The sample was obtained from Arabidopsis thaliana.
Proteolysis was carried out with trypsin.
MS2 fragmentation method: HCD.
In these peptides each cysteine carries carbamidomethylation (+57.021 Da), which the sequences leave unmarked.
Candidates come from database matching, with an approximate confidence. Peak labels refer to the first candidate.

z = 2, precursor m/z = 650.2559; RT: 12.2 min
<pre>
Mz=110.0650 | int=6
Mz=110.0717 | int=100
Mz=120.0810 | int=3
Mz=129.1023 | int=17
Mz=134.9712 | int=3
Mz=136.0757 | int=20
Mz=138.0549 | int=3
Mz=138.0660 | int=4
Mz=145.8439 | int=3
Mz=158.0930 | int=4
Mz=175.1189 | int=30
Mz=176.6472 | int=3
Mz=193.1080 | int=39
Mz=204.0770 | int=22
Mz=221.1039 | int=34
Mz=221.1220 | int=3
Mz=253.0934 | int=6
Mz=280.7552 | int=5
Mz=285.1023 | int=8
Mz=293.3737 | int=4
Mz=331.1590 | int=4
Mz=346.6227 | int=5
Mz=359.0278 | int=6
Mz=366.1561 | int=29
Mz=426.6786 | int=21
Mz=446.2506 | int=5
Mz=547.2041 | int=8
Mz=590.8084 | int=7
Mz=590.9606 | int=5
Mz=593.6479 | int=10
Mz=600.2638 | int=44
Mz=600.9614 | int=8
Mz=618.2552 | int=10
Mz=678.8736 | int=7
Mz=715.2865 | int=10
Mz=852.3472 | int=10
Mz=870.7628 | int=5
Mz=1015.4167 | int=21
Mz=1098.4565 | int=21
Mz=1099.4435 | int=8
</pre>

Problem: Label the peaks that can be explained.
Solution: y1 +R at 175.1189; y4 +MYM at 600.2638; y5 +D at 715.2865; y6 +H at 852.3472; y6++ at 426.6786; y7 +Y at 1015.4167; b2 +HM(ox) at 285.1023; y1-NH3 at 158.0930; y8-CH4SO at 1098.4565; b2-CH4SO at 221.1039; precursor-CH4SO++ at 618.2552; int(HD) at 253.0934; imm(H) at 110.0717; imm(Y) at 136.0757

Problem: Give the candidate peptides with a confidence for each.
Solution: HM(ox)YHDMYMR - 0.99

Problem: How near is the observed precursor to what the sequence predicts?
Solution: The theoretical m/z is 650.2570, which gives an error of -1.7 ppm.